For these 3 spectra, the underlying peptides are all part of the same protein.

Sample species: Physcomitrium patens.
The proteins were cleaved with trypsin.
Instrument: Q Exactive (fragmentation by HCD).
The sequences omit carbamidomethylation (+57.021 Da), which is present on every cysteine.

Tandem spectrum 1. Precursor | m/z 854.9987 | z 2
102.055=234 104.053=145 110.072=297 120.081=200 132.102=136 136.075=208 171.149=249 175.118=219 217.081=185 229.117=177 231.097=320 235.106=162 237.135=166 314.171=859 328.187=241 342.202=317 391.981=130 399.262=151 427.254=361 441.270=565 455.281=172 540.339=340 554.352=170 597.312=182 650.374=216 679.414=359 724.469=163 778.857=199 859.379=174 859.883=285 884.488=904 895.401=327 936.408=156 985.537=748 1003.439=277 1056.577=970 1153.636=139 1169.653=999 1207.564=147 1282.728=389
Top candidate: VVDLLLATPEEQILR
Conf.: 99%
Also possible: nothing close
Marked peaks: [(175.118, "y1"), (884.488, "y7"), (985.537, "y8"), (1056.577, "y9"), (1169.653, "y10"), (1282.728, "y11"), (314.171, "b3"), (427.254, "b4"), (540.339, "b5"), (724.469, "b7"), (171.149, "a2"), (399.262, "a4"), (229.117, "int DL"), (328.187, "int VDL"), (342.202, "int DLL"), (441.270, "int VDLL"), (102.055, "Imm-E")]

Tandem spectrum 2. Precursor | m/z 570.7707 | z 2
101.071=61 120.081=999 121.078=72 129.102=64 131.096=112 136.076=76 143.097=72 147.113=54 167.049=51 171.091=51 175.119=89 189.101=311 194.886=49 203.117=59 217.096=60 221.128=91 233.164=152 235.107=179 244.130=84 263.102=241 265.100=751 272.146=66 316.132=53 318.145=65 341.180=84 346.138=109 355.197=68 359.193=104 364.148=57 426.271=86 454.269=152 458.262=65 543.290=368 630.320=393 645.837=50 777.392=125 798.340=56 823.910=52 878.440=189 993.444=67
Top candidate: FDTFSPAAER
Conf.: 99%
Also possible: nothing close
Marked peaks: [(175.119, "y1"), (543.290, "y5"), (272.146, "y5^2+"), (630.320, "y6"), (777.392, "y7"), (878.440, "y8"), (263.102, "b2"), (364.148, "b3"), (346.138, "b3-18"), (235.107, "a2"), (120.081, "Imm-F")]

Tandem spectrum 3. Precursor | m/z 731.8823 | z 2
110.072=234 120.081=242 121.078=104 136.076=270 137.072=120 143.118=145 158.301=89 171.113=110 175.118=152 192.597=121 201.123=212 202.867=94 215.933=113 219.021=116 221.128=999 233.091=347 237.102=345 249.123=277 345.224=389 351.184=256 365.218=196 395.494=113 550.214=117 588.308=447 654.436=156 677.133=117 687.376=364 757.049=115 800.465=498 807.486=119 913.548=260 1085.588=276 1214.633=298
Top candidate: TFEGDILVGADGIR
Conf.: 99%
Also possible: nothing close
Marked peaks: [(175.118, "y1"), (345.224, "y3"), (588.308, "y6"), (687.376, "y7"), (800.465, "y8"), (913.548, "y9"), (1085.588, "y11"), (1214.633, "y12"), (249.123, "b2"), (550.214, "b5"), (221.128, "a2"), (143.118, "int GI-28"), (171.113, "int GI"), (120.081, "Imm-F")]

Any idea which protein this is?
Zeaxanthin epoxidase, chloroplastic (LOC112289573, A0A2K1JQJ3).

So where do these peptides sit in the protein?
FDTFSPAAER (189-198), TFEGDILVGADGIR (249-262), VVDLLLATPEEQILR (353-367).

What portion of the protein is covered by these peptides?
Covered residues: 39/685 (6%).